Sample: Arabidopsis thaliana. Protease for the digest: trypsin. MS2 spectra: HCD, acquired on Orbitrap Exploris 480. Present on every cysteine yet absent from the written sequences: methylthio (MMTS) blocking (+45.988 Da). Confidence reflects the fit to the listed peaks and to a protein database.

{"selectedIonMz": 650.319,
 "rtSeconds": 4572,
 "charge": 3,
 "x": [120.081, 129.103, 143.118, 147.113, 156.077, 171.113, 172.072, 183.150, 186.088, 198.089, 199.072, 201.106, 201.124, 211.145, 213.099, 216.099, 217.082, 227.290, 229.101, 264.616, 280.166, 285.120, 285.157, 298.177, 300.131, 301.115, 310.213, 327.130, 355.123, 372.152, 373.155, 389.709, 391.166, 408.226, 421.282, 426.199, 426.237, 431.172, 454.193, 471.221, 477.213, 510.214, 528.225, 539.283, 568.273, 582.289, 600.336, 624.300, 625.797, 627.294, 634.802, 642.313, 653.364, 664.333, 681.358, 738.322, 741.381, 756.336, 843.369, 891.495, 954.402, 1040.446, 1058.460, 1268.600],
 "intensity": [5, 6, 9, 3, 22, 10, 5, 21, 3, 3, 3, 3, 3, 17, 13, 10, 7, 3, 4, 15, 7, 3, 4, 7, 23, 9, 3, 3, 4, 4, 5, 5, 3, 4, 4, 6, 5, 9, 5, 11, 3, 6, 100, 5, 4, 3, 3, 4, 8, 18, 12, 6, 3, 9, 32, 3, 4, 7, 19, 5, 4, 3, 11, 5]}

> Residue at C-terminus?
It is histidine (H).

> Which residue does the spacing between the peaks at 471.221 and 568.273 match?
Peak-to-peak difference 97.052; matches proline (P), residue mass 97.053.

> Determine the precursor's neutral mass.
With 1.00728 as the proton mass, (m/z − 1.00728) × 3 = 1947.935 Da.

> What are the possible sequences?
1) VANGEPLPLSQSEVPMSGH (99%)

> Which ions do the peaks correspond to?
143.12	a2
156.08	y1
171.11	b2
172.07	int. NG
183.15	int. PL-CO
186.09	int. AN
198.09	int. SQ-H2O
199.07	int. SE-H2O
201.11	int. PM-CO
201.12	int. LS
211.15	int. PL
213.10	y2
216.10	int. SQ
217.08	int. SE
229.10	int. PM
264.62	y5^2
280.17	int. PLS-H2O
285.16	b3
298.18	int. PLS
300.13	y3
301.12	int. NGE
372.15	int. ANGE
373.16	int. PMSG
421.28	int. PLPL
426.24	int. PLSQ
431.17	y4
454.19	b5-NH3
471.22	b5
477.21	y9-H2O^2
510.21	y5-H2O
528.23	y5
568.27	b6
625.80	y12-H2O^2
627.29	y6
634.80	y12^2
642.31	int. PLSQSE
653.36	a7
664.33	b7-NH3
681.36	b7
738.32	y7-H2O
756.34	y7
843.37	y8
891.50	b9
954.40	y9-NH3
1040.45	y10-H2O
1058.46	y10
1268.60	y12

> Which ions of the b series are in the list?
b2, b3, b5, b6, b7 and b9.